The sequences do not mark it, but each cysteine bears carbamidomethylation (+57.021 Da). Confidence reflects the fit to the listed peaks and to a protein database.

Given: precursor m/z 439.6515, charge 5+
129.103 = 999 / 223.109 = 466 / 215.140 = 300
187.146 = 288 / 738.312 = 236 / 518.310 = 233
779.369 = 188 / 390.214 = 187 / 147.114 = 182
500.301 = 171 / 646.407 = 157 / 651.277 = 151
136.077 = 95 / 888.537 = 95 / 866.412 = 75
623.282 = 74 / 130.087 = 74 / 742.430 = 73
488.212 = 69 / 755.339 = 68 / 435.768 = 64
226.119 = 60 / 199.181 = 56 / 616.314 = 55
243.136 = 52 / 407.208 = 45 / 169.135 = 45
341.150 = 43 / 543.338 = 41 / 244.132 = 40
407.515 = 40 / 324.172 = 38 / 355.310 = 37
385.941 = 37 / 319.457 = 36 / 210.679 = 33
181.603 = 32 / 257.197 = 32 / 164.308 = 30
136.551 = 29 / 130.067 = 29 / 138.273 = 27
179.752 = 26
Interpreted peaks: y1+ at 147.114, y3+ at 390.214, y4+ at 518.310, y5+ at 646.407, y7+ at 888.537, b3+ at 407.208, b5+ at 623.282, b6+ at 738.312, b7+ at 866.412, y1-H2O+ at 129.103, y1-NH3+ at 130.087, y4-H2O+ at 500.301, y7-H2O++ at 435.768, a2+ at 223.109, internal-RSED at 488.212, imm Y at 136.077
Putative peptide: SYRSEDKILTIEIKKGWK [99%]
Modified residues: none
Molecular formula: C100H164N26O29
Monoisotopic mass: 2193.2158 Da
Backbone bonds with an ion: 9 of 17
From protein: DnaJ homolog subfamily B member 4 (DNAJB4, Q9UDY4)
Protein positions: 192-209
Organism: Homo sapiens

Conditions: The sample was obtained from Homo sapiens. The protease here was trypsin. The method of fragmentation was HCD.